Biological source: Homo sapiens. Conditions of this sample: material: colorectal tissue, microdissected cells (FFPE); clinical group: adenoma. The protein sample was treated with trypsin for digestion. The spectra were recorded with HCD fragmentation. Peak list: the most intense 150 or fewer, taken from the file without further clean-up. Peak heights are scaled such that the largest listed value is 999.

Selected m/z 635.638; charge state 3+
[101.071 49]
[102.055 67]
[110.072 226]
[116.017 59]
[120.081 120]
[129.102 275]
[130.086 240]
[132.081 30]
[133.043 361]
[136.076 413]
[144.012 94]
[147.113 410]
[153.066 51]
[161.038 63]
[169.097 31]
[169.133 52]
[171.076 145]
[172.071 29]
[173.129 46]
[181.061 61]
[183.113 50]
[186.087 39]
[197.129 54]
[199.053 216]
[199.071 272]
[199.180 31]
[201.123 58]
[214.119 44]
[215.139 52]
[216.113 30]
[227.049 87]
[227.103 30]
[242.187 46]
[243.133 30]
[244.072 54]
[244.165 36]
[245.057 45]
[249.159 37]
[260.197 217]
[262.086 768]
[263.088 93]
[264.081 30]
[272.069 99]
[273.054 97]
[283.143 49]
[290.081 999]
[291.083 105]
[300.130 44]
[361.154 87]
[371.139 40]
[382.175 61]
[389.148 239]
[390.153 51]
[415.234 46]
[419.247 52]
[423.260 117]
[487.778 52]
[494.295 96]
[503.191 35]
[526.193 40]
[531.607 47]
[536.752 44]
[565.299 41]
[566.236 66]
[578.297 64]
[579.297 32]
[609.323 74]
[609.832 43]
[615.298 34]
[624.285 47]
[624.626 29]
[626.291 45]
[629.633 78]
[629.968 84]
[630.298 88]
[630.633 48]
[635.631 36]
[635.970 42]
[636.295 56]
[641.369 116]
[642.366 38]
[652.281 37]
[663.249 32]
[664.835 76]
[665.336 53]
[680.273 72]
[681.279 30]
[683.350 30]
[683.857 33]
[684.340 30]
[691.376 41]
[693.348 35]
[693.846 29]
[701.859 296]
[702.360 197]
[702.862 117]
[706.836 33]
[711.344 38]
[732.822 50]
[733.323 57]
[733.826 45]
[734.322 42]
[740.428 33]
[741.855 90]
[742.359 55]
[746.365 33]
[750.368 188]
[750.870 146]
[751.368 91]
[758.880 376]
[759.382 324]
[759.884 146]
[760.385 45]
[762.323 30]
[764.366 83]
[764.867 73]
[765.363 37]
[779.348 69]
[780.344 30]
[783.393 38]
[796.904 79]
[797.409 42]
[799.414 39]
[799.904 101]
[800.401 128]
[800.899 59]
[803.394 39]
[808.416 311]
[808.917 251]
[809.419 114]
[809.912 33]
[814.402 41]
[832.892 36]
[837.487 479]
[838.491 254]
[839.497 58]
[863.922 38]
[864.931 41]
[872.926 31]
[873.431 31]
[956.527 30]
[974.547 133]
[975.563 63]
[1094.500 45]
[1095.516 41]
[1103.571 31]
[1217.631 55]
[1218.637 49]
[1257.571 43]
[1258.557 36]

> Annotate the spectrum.
147.11 y1 +K, 260.20 y2 +L, 423.26 y3 +Y, 494.30 y4 +A, 641.37 y5 +F, 740.43 y6 +V, 837.49 y7 +P, 419.25 y7++, 974.55 y8 +H, 487.78 y8++, 1217.63 y10 +NE, 609.32 y10++, 701.86 y12++ +GQ, 758.88 y13++ +N, 808.42 y14++ +V, 290.08 b2 +C(cam)E, 389.15 b3 +V, 503.19 b4 +N, 129.10 y1-H2O, 130.09 y1-NH3, 242.19 y2-H2O, 664.84 y11-NH3++, 693.35 y12-NH3++, 750.37 y13-NH3++, 799.41 y14-H2O++, 799.90 y14-NH3++, 272.07 b2-H2O, 371.14 b3-H2O, 526.19 b9-NH3++, 732.82 b13-H2O++, 133.04 a1, 262.09 a2, 361.15 a3, 629.63 prec-H2O+++, 169.13 internal PV-CO, 172.07 internal NG, 186.09 internal GQ, 197.13 internal PV, 214.12 internal VN, 300.13 internal NGQ, 382.18 internal FAY, 415.23 internal PVFA, 578.30 internal PVFAY, 101.07 immonium Q, 102.06 immonium E, 110.07 immonium H, 120.08 immonium F, 136.08 immonium Y, 263.09 a2 13C, 291.08 b2 13C, 390.15 b3 13C, 579.30 internal PVFAY 13C, 629.97 prec-H2O+++ 13C, 630.30 prec-H2O+++ 13C2, 630.63 prec-H2O+++ 13C3, 642.37 y5 13C, 665.34 y11-NH3++ 13C, 693.85 y12-NH3++ 13C, 702.36 y12++ 13C, 702.86 y12++ 13C2, 733.32 b13-H2O++ 13C, 733.83 b13-H2O++ 13C2, 734.32 b13-H2O++ 13C3, 750.87 y13-NH3++ 13C, 751.37 y13-NH3++ 13C2, 759.38 y13++ 13C, 759.88 y13++ 13C2, 760.39 y13++ 13C3, 800.40 y14-NH3++ 13C, 800.90 y14-NH3++ 13C2, 808.92 y14++ 13C, 809.42 y14++ 13C2, 838.49 y7 13C, 839.50 y7 13C2, 1218.64 y10 13C

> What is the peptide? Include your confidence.
C(cam)EVNGQNEHPVFAYLK
Confidence in the match: firm, 99%

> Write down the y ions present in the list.
y1, y2, y3, y4, y5, y6, y7, y8, y10, y12, y13 and y14.

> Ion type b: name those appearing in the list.
b2, b3 and b4.

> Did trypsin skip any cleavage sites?
Zero missed sites.